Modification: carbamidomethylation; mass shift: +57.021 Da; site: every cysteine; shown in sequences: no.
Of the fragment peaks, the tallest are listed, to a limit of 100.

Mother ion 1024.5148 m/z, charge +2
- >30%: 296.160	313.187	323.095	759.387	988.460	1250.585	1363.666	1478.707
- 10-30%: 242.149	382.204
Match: QLASVADLYVNDAFGTAHR (90%)
PTMs: none | Formula: C90H138N26O29 | Precursor error: +1.3 ppm | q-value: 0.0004
Peak labels: 242.149: b2, 296.160: b3-NH3, 313.187: b3, 382.204: b4-H2O, 759.387: y7, 988.460: y9, 1250.585: y11, 1363.666: y12, 1478.707: y13

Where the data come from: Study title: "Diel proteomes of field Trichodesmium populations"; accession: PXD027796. Sample details: organism: Trichodesmium; material: colonies of mixed morphology; setting: open ocean surface, subtropical Atlantic; extract: SDS protein extract, tryptic digest. Digestion enzyme: trypsin. Instrument of acquisition: Q Exactive HF.